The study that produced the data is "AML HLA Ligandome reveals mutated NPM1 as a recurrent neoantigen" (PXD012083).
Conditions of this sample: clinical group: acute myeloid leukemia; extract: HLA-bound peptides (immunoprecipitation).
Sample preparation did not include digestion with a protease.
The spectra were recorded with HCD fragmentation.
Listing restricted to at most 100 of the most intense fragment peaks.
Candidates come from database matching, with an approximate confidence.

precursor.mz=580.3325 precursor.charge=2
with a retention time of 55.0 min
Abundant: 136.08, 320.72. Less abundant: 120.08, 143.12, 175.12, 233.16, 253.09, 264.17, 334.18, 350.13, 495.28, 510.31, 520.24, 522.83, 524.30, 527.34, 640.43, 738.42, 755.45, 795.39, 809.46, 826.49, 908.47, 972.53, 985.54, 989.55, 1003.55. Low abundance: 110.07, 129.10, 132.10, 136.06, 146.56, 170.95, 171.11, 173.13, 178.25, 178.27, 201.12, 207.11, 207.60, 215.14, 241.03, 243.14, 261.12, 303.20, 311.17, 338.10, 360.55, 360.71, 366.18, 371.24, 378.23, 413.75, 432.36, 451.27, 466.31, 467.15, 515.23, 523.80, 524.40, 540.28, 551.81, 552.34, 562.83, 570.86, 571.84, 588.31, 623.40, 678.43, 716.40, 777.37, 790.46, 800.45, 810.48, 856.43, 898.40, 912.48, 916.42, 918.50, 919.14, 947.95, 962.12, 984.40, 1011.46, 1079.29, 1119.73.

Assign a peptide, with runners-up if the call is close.
* GIYADIPVRR (high)

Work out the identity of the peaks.
y5^2 320.72; Y immonium 136.08; y8^2 495.28; y1 175.12; a2 143.12; y4 527.34; y4-NH3 510.31; int YAD 350.13; b9 985.54; y6-NH3 738.42; b3 334.18; y8-NH3 972.53; y7 826.49; y7-NH3 809.46; y5 640.43; y6 755.45; b5 520.24; y8 989.55; b2 171.11; y5-NH3 623.40; y7^2 413.75; y6^2 378.23; y9^2 551.81

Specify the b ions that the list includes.
b2, b3, b5 and b9.